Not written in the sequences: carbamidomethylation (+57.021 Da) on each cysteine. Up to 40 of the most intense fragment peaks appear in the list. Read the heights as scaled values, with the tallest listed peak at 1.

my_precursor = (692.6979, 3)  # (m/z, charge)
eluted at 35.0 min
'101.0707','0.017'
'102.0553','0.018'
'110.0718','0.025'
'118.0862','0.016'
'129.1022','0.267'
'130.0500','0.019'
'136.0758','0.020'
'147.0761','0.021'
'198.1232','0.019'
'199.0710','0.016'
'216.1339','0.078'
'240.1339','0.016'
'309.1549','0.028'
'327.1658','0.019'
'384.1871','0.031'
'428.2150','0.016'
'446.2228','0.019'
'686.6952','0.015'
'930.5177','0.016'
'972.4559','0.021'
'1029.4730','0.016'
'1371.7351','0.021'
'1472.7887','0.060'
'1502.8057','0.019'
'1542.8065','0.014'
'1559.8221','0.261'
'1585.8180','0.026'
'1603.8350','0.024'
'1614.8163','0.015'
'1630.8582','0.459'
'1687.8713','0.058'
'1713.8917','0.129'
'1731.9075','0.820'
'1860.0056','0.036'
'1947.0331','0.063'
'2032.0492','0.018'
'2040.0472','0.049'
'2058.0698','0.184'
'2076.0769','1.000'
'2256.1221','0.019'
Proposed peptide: (+42.01)-SSKTASTNSIAQARRTVQQ
Confidence in the match: fairly confident, 90%
Modified residues: acetylation on the N-terminus
Formula: C83H146N30O32
Calculated monoisotopic mass: 2075.0719 Da
Mass error: -0.0 ppm
Explained intensity: 78%
Bond coverage: 8 of 18
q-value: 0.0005
Precursor neutral mass: 2075.072 Da
Interpreted peaks: 2076.0769 (prec) | 1731.9075 (y16) | 1630.8582 (y15) | 1559.8221 (y14) | 1713.8917 (y16-H2O) | 216.1339 (internal SK) | 1947.0331 (y18) | 1472.7887 (y13) | 1860.0056 (y17) | 147.0761 (y1) | 1371.7351 (y12) | 446.2228 (b4) | 198.1232 (internal SK-H2O) | 327.1658 (b3-H2O) | 130.0500 (b1) | 102.0553 (a1) | 101.0707 (immonium Q) | 428.2150 (b4-H2O) | 199.0710 (b2-H2O) | 686.6952 (prec-H2O^3+) | 1542.8065 (y14-NH3)

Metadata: Species sampled: Mus musculus. No enzymatic digestion preceded the measurement of these peptides. Instrument | Q Exactive.